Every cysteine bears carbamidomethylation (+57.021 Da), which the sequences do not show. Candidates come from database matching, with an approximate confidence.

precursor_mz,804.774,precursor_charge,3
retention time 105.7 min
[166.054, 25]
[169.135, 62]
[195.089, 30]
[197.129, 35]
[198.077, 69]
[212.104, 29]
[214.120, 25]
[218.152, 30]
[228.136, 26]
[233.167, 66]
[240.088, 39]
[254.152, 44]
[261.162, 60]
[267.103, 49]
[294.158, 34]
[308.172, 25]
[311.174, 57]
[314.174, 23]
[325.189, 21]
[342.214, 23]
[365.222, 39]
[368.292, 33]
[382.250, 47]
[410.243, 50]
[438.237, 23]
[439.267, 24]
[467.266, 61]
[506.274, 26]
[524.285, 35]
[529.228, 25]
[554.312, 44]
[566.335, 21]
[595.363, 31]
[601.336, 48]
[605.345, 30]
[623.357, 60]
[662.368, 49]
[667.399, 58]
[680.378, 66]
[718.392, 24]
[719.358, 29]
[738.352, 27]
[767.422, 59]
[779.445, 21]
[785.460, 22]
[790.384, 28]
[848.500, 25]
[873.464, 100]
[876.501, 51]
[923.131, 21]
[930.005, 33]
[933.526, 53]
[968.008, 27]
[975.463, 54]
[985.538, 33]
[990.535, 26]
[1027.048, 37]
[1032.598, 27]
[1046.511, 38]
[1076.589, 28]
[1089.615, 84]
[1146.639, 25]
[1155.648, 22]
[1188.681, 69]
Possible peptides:
  LFVGHLPDGLRTEELQELFAK (confidence 99%)
Modified residues: none
Elemental formula: C111H174N28O32
Calculated mass: 2411.2849 Da
Explained intensity: 27%
Bonds covered: 10 of 20
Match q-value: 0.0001
Residues the ladder does not order: L1-F2, G4-H5, P7-D8, G9-E13, L15-E17, A20-K21
Labelled peaks:
  218.152 y2+
  233.167 a2+
  261.162 b2+
  294.158 int. VGH
  308.172 int. GHL
  365.222 y3+
  554.312 b5+
  667.399 b6+
  718.392 b13++
  767.422 y13++
  848.500 y7+
  873.464 y15++
  930.005 y16++
  968.008 b17++
  1027.048 y18++
  1076.589 y19++

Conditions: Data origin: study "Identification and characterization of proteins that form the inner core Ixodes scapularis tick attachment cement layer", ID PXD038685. Species listed for the study: Ixodes scapularis and Oryctolagus cuniculus. The study identifies proteins forming the inner core layer of Ixodes scapularis attachment cement, aiming to find targets whose disruption would prevent tick feeding. Cement was isolated by laser-capture microdissection from cryosections of rabbit skin biopsies at sites where adult female ticks had been attached for 6 h or 24 h, and proteins were identified by LC-MS/MS, with unfed tick mouthparts used for comparison. Laser-captured cement from skin cryosections extracted in urea buffer, reduced (TCEP), alkylated (iodoacetamide), trypsin-digested in solution; nanoflow reversed-phase C18 LC-MS/MS on Easy NanoLC II with Q Exactive, searched against tick and rabbit proteins. Conditions of this sample: extract: urea protein extract, trypsin digest. Proteolysis: trypsin. Acquisition instrument: Q Exactive HF.